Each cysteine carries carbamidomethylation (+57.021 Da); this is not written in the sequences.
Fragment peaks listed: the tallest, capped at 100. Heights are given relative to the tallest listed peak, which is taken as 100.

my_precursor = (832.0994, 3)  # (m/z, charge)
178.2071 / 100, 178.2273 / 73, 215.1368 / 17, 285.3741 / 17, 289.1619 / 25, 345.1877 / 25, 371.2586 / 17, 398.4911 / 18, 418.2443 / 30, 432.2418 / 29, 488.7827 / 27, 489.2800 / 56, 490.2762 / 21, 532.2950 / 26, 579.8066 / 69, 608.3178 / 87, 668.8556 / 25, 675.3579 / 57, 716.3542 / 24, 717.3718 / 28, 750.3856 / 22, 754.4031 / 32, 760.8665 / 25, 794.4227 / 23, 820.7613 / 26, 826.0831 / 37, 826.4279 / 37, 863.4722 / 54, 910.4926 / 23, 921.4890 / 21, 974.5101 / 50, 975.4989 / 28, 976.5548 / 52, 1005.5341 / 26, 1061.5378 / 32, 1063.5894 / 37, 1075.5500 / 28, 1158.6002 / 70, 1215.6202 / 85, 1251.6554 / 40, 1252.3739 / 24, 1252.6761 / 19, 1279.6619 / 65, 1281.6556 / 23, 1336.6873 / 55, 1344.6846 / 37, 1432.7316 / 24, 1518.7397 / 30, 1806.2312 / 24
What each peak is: 289.1619 y3 +GGR; 489.2800 y5 +SL; 675.3579 y6 +W; 974.5101 y8 +GK[+114.0429]; 1061.5378 y9 +S; 1158.6002 y10 +P; 579.8066 y10^2; 1215.6202 y11 +G; 608.3178 y11^2; 1344.6846 y12 +E; 716.3542 y13^2 +S; 1518.7397 y14 +S; 1075.5500 y21^2; 345.1877 b3 +TSR; 750.3856 b8; 863.4722 b9 +L; 432.2418 b9^2; 976.5548 b10 +L; 488.7827 b10^2; 1063.5894 b11 +S; 532.2950 b11^2; 1279.6619 b13 +SE; 1336.6873 b14 +G; 668.8556 b14^2; 717.3718 b15^2 +P; 826.0831 prec-18^3; 826.4279 prec-17^3
Top candidate: TSRPPGPGLLSSEGPSGK[+114.0429]WSLGGR
Match confidence: secure
PTMs: a diglycine remnant of ubiquitin on K18 | Chemical formula: C107H172N34O35 | Mass error: +1.6 ppm | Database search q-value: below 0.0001 | Protein match: Pecanex-like protein 3 (PCNX3, Q9H6A9) | Position in protein: 1918-1941

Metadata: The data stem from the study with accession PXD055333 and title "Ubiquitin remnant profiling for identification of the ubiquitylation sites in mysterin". The sample was sourced from Homo sapiens. Experimental condition: strain: HEK293T; material: cells; genotype: mysterin ATPase mutant (K2426A/K2775A) overexpression; extract: K-ε-GG ubiquitin remnant peptide enrichment. The protease used was trypsin. Instrument and fragmentation method: Orbitrap Fusion Lumos, HCD.